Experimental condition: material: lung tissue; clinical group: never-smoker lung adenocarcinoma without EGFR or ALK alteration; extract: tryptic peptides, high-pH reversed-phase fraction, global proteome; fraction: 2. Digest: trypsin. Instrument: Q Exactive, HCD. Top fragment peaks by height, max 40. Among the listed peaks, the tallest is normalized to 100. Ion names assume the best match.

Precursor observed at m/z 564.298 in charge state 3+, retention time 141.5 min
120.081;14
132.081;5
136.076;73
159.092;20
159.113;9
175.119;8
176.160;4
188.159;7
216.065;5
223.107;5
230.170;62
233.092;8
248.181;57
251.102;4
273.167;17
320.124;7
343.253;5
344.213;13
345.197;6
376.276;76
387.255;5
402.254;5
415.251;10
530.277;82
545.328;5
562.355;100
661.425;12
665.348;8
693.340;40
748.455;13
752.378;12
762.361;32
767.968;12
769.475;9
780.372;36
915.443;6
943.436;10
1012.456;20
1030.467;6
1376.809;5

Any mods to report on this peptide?
The answer is yes: a TMT 6/10/11-plex tag on the N-terminus and a TMT 6/10/11-plex tag on K10.

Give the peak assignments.
  136.076 Y immonium
  159.092 W immonium
  223.107 internal YS-CO
  230.170 whole tag
  233.092 internal YS-H2O
  251.102 internal YS
  273.167 y2-NH3 2+
  344.213 b1
  376.276 y1
  387.255 a2
  415.251 b2
  530.277 b3
  545.328 y2-NH3
  562.355 y2
  661.425 y3
  665.348 a4
  693.340 b4
  748.455 y4
  752.378 a5
  762.361 b5-H2O
  780.372 b5
  915.443 a6
  943.436 b6
  1012.456 b7-H2O
  1030.467 b7

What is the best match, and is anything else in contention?
[TMT6plex]-NADYSYSVWK[TMT6plex]
Probability: 99%
Other candidates: none close

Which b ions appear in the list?
b1, b2, b3, b4, b5, b6 and b7.

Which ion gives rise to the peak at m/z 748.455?
Identity of m/z 748.455: y4 - the last 4 residues (SVWK), charge 1+.